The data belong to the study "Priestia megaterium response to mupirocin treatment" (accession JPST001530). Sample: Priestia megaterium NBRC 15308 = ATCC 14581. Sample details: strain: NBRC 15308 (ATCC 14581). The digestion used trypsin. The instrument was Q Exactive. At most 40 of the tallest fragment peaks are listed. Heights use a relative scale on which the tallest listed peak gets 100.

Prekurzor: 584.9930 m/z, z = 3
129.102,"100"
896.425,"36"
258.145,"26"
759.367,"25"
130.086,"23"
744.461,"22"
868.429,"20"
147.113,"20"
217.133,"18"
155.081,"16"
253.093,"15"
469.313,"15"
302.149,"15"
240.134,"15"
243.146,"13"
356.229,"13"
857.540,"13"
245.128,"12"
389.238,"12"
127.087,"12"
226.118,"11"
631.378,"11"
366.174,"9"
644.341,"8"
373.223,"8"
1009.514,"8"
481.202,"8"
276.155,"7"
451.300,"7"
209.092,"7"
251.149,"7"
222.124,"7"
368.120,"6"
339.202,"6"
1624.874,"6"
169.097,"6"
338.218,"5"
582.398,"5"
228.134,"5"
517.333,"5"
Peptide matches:
  KGPFVDDHLINKIEK - 99%
Modified residues: none | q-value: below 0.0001 | Organism: Priestia megaterium | Measured neutral mass: 1751.957 Da | Order not shown by the fragments: G2-D6
Fragment assignments:
- y1-H2O, 129.102
- y1-NH3, 130.086
- y1, 147.113
- b2-NH3, 169.097
- y2-H2O, 258.145
- y2, 276.155
- int GPF, 302.149
- int INK, 356.229
- int DHL, 366.174
- int DDH, 368.120
- y3, 389.238
- int LINK, 469.313
- int DDHL, 481.202
- y4, 517.333
- y5, 631.378
- b6, 644.341
- y6, 744.461
- b7, 759.367
- y7, 857.540
- a8, 868.429
- b8, 896.425
- b9, 1009.514
- y14, 1624.874